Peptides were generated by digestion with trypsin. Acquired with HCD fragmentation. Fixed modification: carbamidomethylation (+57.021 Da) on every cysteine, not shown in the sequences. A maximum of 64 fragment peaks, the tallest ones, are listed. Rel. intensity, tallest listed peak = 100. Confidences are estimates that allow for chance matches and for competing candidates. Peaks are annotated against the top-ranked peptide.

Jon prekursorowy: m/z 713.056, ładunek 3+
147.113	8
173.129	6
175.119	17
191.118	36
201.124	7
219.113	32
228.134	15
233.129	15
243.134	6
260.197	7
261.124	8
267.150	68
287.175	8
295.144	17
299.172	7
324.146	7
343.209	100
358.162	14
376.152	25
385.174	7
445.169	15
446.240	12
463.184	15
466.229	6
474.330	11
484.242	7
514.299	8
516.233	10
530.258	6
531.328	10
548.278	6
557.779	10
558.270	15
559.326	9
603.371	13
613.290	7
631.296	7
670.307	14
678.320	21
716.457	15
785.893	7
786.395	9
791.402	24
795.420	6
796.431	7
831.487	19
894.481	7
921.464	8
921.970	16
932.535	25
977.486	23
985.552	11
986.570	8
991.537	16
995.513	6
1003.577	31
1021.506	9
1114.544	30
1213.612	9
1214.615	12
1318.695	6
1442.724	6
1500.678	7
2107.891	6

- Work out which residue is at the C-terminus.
  Lysine, symbol K.

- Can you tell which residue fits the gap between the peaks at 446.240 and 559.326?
  The gap comes to 113.086. The residue that fits is leucine or isoleucine (L/I), residue mass 113.084.

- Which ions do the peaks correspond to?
  - a2+, 191.12
- b2+, 219.11
- y9+, 1003.58
- internal PYD, 376.15
- y8+, 932.54
- y7+, 831.49
- y6+, 716.46
- internal IGG, 228.13
- internal PYDS, 463.18
- internal DIE, 358.16
- y5+, 603.37
- b5+, 446.24
- y4+, 474.33
- y9-H2O+, 985.55
- a6+, 531.33
- b10+, 1021.51
- b6+, 559.33
- y1+, 147.11
- y17-H2O++, 894.48
- y2+, 260.20
- y12+, 1318.70

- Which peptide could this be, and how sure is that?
    AFIGGLPYDSIATDIETILK [0.99]
Likely also present: FFSAIEDIVHWLGYDPAR [z=3] - y1+ 175.12, b2+ 295.14, y3+ 343.21, y6+ 678.32, y7+ 791.40, y8+ 977.49, y9+ 1114.54, y10+ 1213.61